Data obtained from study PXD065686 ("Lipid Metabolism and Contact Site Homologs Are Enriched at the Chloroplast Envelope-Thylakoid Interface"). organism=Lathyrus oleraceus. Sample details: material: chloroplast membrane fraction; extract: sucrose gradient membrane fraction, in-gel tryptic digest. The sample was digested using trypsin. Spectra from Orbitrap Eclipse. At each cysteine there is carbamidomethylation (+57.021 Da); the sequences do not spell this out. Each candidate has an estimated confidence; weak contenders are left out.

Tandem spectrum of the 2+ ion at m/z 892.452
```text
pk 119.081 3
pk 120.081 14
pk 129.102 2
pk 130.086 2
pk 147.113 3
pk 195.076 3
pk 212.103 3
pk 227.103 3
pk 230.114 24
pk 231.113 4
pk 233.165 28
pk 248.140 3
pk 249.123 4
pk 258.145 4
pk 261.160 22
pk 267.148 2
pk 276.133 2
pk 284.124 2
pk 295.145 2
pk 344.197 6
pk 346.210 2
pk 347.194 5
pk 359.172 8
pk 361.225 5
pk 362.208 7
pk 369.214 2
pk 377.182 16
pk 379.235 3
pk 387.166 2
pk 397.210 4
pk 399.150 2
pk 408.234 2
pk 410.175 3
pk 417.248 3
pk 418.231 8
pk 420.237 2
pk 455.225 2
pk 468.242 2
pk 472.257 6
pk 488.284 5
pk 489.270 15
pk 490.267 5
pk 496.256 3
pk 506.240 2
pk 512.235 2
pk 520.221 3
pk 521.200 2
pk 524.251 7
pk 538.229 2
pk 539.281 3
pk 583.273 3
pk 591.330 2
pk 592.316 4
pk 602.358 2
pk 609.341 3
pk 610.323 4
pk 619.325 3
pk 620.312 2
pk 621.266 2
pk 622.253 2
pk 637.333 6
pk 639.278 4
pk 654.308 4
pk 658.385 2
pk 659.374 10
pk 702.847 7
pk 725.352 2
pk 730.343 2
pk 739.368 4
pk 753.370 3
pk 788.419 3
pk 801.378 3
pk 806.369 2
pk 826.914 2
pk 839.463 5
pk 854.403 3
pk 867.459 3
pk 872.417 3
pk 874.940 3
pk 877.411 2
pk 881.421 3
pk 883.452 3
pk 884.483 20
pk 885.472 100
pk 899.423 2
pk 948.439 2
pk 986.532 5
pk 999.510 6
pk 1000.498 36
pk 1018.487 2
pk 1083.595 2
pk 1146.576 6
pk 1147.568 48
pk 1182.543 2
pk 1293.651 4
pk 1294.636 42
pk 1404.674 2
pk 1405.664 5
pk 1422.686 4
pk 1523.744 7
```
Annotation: y1 +K (147.113) | y3 +AQ[+0.9840] (347.194) | y4 +A (418.231) | y5 +A (489.270) | y6 +I (602.358) | y7 +G (659.374) | y8 +E (788.419) | y9 +P (885.472) | y10 +D (1000.498) | y11 +F (1147.568) | y12 +F (1294.636) | y13 +Q (1422.686) | y14 +T (1523.744) | b2 +IF (261.160) | b3 +T (362.208) | b4 +Q (490.267) | b5 +F (637.333) | b10 (1182.543) | y1-H2O (129.102) | y1-NH3 (130.086) | y2-H2O (258.145) | y9-H2O (867.459) | y13-H2O (1404.674) | y13-NH3 (1405.664) | y13-H2O++ (702.847) | y14-H2O++ (753.370) | b3-H2O (344.197) | b4-H2O (472.257) | b5-H2O (619.325) | b5-NH3 (620.312) | b7-H2O (881.421) | a2 (233.165) | a5 (609.341) | precursor-H2O++ (883.452) | TQ-H2O internal (212.103) | PE internal (227.103) | TQ internal (230.114) | FT-H2O internal (231.113) | QF-CO internal (248.140) | FT internal (249.123) | FF-CO internal (267.148) | QF internal (276.133) | PEG internal (284.124) | FF internal (295.145) | FTQ-H2O internal (359.172) | FTQ internal (377.182) | PEGI internal (397.210) | DPEG internal (399.150) | FFD internal (410.175) | FTQF internal (524.251) | QFFD internal (538.229) | PEGIAA internal (539.281) | imm(F) (120.081)
Best candidate: IFTQFFDPEGIAAAQ[+0.9840]K, confident
Theoretical neutral mass: 1782.8829 Da; Bonds covered: 13 of 15; Neutral mass: 1782.889 Da; Residues whose order the peaks leave open: I1-F2, A14-Q15